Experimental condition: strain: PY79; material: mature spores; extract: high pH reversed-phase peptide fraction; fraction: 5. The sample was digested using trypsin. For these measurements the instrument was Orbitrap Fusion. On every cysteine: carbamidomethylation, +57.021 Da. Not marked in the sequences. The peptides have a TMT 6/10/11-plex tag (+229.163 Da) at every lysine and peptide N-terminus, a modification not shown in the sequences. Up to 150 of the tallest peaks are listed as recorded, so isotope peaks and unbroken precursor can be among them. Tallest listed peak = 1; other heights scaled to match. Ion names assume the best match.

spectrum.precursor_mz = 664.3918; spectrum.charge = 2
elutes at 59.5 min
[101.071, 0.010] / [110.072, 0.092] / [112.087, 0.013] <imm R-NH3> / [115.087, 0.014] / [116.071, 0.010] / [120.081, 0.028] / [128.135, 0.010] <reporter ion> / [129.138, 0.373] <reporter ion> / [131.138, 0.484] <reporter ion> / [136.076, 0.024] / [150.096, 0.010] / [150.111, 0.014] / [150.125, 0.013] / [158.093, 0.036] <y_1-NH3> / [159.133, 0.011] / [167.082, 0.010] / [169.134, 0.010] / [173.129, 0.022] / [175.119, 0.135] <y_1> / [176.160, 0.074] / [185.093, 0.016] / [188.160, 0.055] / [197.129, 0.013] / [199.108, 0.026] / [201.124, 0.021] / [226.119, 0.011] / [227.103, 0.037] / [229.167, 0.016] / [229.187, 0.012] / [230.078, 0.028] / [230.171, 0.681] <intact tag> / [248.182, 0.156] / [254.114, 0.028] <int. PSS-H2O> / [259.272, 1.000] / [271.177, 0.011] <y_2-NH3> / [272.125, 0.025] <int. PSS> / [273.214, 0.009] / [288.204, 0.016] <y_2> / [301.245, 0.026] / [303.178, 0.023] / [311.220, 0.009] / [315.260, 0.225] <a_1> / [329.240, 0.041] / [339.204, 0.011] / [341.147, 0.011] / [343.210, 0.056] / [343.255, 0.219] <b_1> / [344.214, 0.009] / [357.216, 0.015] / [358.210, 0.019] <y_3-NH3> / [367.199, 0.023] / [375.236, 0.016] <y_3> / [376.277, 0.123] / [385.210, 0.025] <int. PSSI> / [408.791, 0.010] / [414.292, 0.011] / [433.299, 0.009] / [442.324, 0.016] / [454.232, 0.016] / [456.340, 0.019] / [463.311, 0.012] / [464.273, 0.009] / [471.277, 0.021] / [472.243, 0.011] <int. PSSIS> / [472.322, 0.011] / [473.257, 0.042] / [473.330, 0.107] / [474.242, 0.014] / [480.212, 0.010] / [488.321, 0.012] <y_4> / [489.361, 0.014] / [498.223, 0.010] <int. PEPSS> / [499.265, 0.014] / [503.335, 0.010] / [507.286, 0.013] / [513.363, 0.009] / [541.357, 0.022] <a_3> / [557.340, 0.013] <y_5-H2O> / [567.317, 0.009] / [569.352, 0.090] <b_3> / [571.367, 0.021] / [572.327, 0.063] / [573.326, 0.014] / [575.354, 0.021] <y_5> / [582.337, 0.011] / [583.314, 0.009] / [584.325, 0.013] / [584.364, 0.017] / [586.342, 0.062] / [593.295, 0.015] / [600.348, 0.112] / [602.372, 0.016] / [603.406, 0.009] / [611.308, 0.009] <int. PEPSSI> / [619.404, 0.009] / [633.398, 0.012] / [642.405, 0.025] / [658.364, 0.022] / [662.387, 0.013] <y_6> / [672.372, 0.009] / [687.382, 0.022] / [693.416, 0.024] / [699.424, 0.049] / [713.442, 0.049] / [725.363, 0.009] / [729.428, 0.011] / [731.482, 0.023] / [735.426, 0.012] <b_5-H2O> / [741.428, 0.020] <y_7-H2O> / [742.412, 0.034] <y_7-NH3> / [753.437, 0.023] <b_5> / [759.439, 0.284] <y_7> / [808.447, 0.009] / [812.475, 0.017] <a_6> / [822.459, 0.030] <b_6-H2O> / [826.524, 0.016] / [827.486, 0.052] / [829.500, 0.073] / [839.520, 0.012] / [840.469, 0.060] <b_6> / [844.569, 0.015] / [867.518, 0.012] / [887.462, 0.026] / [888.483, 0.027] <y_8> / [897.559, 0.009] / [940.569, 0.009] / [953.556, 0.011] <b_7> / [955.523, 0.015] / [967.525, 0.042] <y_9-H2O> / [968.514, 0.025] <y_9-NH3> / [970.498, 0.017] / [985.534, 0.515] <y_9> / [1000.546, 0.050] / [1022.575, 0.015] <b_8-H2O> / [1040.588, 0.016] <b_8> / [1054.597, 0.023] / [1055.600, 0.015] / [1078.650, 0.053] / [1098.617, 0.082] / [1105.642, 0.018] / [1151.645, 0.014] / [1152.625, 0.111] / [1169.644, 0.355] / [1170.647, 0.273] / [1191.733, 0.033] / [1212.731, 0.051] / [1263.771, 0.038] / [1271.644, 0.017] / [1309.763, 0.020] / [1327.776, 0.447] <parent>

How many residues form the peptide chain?
The peptide is 10 residues long.

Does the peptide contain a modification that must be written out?
No modifications to list.

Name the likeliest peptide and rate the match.
LPEPSSISLR, confident, 99%

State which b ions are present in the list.
b1, b3, b5, b6, b7 and b8.

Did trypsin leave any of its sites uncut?
Count: 0.

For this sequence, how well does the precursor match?
Theoretical m/z 664.3928; mass error -1.5 ppm.